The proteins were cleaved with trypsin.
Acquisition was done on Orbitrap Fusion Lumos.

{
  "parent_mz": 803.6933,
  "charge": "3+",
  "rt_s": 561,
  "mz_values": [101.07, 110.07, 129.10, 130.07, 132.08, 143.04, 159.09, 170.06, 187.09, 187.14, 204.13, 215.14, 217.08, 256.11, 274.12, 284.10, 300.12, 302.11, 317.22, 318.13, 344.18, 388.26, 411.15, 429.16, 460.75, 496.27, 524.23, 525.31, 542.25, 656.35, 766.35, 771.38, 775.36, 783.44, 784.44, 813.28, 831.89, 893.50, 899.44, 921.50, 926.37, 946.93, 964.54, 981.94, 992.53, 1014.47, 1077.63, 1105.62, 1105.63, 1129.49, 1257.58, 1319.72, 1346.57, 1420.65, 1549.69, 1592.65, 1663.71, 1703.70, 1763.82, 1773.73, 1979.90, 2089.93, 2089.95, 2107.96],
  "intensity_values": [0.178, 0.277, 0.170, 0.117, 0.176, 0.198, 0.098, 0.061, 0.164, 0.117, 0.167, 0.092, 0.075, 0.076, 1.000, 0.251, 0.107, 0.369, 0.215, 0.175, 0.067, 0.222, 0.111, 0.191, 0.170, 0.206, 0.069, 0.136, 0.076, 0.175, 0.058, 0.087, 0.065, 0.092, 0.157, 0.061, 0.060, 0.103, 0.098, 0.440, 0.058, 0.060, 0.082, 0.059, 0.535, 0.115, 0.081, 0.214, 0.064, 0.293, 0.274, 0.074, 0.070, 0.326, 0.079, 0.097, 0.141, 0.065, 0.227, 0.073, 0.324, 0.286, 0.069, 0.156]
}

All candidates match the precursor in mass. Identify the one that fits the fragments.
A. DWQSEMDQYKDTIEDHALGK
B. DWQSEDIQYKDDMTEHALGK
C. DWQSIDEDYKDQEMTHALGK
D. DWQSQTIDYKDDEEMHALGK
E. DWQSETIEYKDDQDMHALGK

Option E. b and y ions matched to peaks: 9 for A, 9 for B, 8 for C, 9 for D and 18 for E.

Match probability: 0.98
Fragment assignments:
ion	m/z
Imm-Q	101.07
Imm-H	110.07
y1-H2O	129.10
Imm-W	159.09
TI-CO internal	187.14
y2	204.13
TI internal	215.14
SE internal	217.08
a2	274.12
b2-H2O	284.10
SET-H2O internal	300.12
b2	302.11
y3	317.22
SET internal	318.13
ETI internal	344.18
y4	388.26
y5	525.31
y6	656.35
y7	771.38
y14(2+)	831.89
y8	899.44
y16(2+)	946.93
y17-NH3(2+)	981.94
y9	1014.47
y10	1129.49
y11	1257.58
y12	1420.65
y13	1549.69
y15	1763.82
y17	1979.90
y18-H2O	2089.95
y18	2107.96